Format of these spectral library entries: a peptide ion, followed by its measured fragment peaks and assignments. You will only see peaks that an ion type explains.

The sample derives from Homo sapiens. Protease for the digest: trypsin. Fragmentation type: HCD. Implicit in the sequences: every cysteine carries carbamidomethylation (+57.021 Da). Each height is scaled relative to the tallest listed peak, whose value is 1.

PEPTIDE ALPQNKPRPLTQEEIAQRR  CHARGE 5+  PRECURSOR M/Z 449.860
• 157.135;1.000 a2
• 612.683;0.640 y15+++
• 655.370;0.539 y16+++
• 185.130;0.213 b2
• 322.206;0.173 y5++
• 532.303;0.163 y13+++ M+1
• 531.971;0.152 y13+++
• 670.874;0.104 y11++
• 175.120;0.103 y1
• 386.729;0.100 y6++
• 574.667;0.083 y14+++
• 506.765;0.054 y8-NH3++
• 513.297;0.029 y4-NH3
How sure: near certain

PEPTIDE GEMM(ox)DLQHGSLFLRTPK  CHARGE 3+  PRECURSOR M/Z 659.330
• 756.420;1.000 y13++
• 159.076;0.966 a2
• 104.053;0.911 immonium M
• 187.071;0.905 b2
• 830.437;0.868 y14++ M+1
• 829.937;0.753 y14++
• 863.457;0.662 y15-CH4SO++
• 244.165;0.585 y2
• 797.940;0.584 y14-CH4SO++
• 597.641;0.539 y15+++ M+1
• 578.335;0.525 y10++
• 1018.607;0.512 y9
• 895.459;0.496 y15++
• 698.904;0.432 y12++
• 761.469;0.419 y6
• 597.305;0.410 y15+++
• 110.072;0.367 immonium H
• 642.364;0.276 y11++
• 633.858;0.265 y11-NH3++
• 129.102;0.265 y1-H2O
• 1155.662;0.264 y10
• 120.081;0.254 immonium F
• 614.398;0.244 y5
• 638.329;0.216 precursor-CH4SO+++ M+1
• 961.579;0.201 y8
• 318.112;0.200 b3
• 147.112;0.189 y1
• 102.055;0.182 immonium E
• 501.317;0.176 y4
• 874.540;0.153 y7
• 345.214;0.149 y3
• 394.108;0.148 internal MM(ox)D
• 509.804;0.136 y9++
• 637.993;0.119 precursor-CH4SO+++
• 263.069;0.118 internal M(ox)D
• 101.071;0.114 immonium Q
• 279.083;0.113 internal MM(ox)
• 226.155;0.112 y2-H2O
• 130.086;0.109 y1-NH3
• 569.326;0.086 y10-H2O++
• 653.659;0.076 precursor-NH3+++
• 376.151;0.075 internal M(ox)DL
• 201.123;0.048 internal SL
• 381.236;0.045 y6++
How sure: near certain

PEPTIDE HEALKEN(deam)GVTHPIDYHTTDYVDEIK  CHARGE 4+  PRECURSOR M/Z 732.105
• 110.071;1.000 immonium H
• 267.108;0.784 b2
• 129.102;0.556 y1-H2O
• 260.196;0.456 y2
• 239.113;0.443 a2
• 147.112;0.426 y1
• 157.133;0.404 internal AL-CO
• 609.298;0.396 b11++
• 130.086;0.356 y1-NH3
• 338.145;0.298 b3
• 771.880;0.281 b14++
• 451.229;0.278 b4
• 326.170;0.259 internal PID
• 320.135;0.196 b3-H2O
• 185.128;0.185 internal AL
• 371.228;0.172 y3-H2O
• 249.098;0.168 b2-H2O
• 412.202;0.155 b7++
• 823.391;0.150 b7
• 301.128;0.135 internal YH
• 245.076;0.129 internal EN(deam)
• 136.075;0.116 immonium Y
• 504.262;0.115 y4
• 201.123;0.107 internal VT
• 395.201;0.106 internal GVTH
• 173.128;0.094 internal VT-CO
• 683.310;0.089 y11-H2O++
• 600.287;0.085 b11-H2O++
• 243.134;0.081 internal EI
• 273.133;0.080 internal YH-CO
• 579.322;0.078 b5
• 602.285;0.077 y10-NH3++
• 389.238;0.075 y3
• 1080.497;0.075 b19++
• 344.145;0.073 internal VDE
• 235.119;0.072 internal HP
• 215.139;0.069 internal EI-CO
How sure: near certain